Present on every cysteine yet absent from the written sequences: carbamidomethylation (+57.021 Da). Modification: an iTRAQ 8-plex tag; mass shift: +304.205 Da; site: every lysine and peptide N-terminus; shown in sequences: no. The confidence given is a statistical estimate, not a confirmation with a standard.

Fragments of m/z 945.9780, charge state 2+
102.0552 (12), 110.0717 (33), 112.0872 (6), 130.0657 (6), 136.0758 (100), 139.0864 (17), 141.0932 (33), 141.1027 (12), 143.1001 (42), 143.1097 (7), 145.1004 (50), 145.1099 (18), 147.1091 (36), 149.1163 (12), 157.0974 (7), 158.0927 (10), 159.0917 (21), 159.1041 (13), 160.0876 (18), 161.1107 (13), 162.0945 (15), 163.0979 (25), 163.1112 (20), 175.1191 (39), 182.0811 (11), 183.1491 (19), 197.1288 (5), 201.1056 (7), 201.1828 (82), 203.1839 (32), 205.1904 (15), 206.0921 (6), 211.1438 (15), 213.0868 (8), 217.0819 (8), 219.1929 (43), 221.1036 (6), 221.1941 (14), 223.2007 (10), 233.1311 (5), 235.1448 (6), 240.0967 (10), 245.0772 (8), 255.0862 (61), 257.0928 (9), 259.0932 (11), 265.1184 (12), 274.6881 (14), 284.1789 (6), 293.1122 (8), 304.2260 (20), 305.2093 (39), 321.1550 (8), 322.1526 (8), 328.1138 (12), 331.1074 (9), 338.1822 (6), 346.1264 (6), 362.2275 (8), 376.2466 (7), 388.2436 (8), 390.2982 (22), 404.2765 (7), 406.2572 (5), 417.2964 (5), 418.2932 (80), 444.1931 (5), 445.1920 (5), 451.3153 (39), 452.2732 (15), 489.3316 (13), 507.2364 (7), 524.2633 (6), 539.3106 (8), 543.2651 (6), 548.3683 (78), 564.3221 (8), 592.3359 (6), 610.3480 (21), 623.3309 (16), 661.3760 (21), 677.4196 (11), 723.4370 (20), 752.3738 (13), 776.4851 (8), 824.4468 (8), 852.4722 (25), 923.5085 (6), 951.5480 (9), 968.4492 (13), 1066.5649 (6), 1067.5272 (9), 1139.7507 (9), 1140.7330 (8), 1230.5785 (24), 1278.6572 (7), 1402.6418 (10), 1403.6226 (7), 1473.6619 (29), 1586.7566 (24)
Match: IAGDYVSEEVWYR (0.99)
Mods: only the fixed ones
Calculated monoisotopic mass: 1889.9466 Da
Error: -2.7 ppm
Intensity explained: 29%
Cleavages seen: 10 of 12
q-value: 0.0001
Order not shown by the fragments: G3-D4, S7-E8
Fragment matches:
E immonium 102.06
R-NH3 immonium 112.09
Y immonium 136.08
y1-NH3 158.09
W immonium 159.09
y1 175.12
y2-NH3 321.16
int SEE-H2O 328.11
y2 338.18
int SEE 346.13
a1 390.30
b1 418.29
int VSEE 445.19
b2 489.33
y3-NH3 507.24
y3 524.26
y4 623.33
b4 661.38
y5 752.37
b5 824.45
b6 923.51
y7 968.45
y8 1067.53
y9 1230.58
y11 1402.64
y12 1473.66

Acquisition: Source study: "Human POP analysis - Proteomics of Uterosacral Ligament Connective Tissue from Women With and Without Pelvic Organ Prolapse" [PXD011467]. Organism of origin: Homo sapiens. Conditions of this sample: material: uterosacral ligament connective tissue. The sample was digested using trypsin. MS/MS acquired on Q Exactive.